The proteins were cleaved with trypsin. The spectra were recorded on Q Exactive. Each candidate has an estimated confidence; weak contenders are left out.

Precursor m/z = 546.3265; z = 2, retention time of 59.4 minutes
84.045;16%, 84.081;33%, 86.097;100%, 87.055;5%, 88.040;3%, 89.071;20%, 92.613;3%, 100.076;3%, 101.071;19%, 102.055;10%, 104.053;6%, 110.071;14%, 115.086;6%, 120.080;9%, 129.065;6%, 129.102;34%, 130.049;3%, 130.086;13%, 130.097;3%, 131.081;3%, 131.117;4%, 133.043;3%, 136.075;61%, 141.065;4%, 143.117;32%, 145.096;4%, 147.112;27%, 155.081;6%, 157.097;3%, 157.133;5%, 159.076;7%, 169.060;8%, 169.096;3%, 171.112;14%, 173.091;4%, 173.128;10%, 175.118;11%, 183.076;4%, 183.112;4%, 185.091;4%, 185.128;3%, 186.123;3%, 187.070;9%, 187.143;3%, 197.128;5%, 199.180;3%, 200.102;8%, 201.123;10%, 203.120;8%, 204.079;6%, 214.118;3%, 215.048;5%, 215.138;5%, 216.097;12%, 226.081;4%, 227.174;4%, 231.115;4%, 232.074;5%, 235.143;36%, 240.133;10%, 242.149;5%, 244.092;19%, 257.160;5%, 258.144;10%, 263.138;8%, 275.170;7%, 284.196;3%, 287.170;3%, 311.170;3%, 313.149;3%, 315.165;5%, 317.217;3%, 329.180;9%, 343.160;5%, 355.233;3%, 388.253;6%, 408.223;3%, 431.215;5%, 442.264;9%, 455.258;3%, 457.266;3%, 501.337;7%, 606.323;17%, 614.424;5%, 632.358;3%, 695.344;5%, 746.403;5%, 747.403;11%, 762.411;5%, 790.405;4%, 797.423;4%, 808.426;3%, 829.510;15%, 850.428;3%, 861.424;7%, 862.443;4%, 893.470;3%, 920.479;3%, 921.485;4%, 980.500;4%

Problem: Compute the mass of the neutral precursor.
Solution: Multiplying (m/z − 1.00728) by 2 gives a neutral mass of 1090.638 Da.

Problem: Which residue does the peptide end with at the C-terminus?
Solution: Lysine (K)

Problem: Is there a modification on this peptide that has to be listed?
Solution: No modification to report.

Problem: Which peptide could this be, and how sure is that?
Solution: VYSQILIQK 0.99

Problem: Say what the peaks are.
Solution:
* 84.05 = Q-NH3 immonium
* 84.08 = K-NH3 immonium
* 86.10 = L/I immonium
* 101.07 = Q immonium
* 129.10 = y1-H2O
* 130.09 = y1-NH3
* 136.08 = Y immonium
* 147.11 = y1
* 235.14 = a2
* 257.16 = y2-H2O
* 258.14 = y2-NH3
* 263.14 = b2
* 275.17 = y2
* 311.17 = internal SQI-H2O
* 329.18 = internal SQI
* 355.23 = internal QIL
* 388.25 = y3
* 442.26 = internal SQIL
* 501.34 = y4
* 614.42 = y5
* 829.51 = y7

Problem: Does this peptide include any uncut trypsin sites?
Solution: None present.